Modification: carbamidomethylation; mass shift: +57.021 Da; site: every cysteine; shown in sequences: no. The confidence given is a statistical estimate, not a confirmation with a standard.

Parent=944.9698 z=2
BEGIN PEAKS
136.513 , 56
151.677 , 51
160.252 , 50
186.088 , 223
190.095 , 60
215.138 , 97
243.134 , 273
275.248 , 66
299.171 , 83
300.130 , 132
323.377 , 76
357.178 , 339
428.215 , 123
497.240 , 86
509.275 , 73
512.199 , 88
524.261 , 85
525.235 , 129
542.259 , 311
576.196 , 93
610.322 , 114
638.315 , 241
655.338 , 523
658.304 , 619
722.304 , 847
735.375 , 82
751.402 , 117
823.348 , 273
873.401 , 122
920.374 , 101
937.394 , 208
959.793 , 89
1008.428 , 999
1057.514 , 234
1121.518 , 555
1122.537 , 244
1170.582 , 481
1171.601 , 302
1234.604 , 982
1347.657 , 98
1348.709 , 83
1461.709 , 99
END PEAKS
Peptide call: IENANILIANTPM(+15.99)DTDK, probability 50%; LENANILIANTPM(+15.99)DTDK, probability 50%
I/L variants: identical fragment masses.
Observed mass: 1887.925 Da
Ion assignments (top candidate):
- 186.088: int(NA)
- 215.138: a(2)+
- 243.134: b(2)+
- 299.171: int(ANI)
- 300.130: int(NAN)
- 357.178: b(3)+
- 428.215: b(4)+
- 525.235: b(5)-NH3+
- 542.259: b(5)+
- 576.196: int(PM(+15.99)DTD)
- 638.315: b(6)-NH3+
- 655.338: b(6)+
- 658.304: y(6)-CH4SO+
- 722.304: y(6)+
- 751.402: b(7)-NH3+
- 823.348: y(7)+
- 873.401: y(8)-CH4SO+
- 920.374: y(8)-NH3+
- 937.394: y(8)+
- 1008.428: y(9)+
- 1057.514: y(10)-CH4SO+
- 1121.518: y(10)+
- 1234.604: y(11)+
- 1461.709: y(13)+

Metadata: Organisms in this study: Spodoptera frugiperda and Trichoplusia ni. Sample conditions: strain: High Five; material: cells; extract: tryptic peptides, high pH reversed-phase prefractionated; method: MaxQuant Andromeda peak list, HCD FTMS. The digesting enzyme was trypsin. Multiply charged fragments may be listed at their singly charged m/z, since the data were charge-deconvoluted.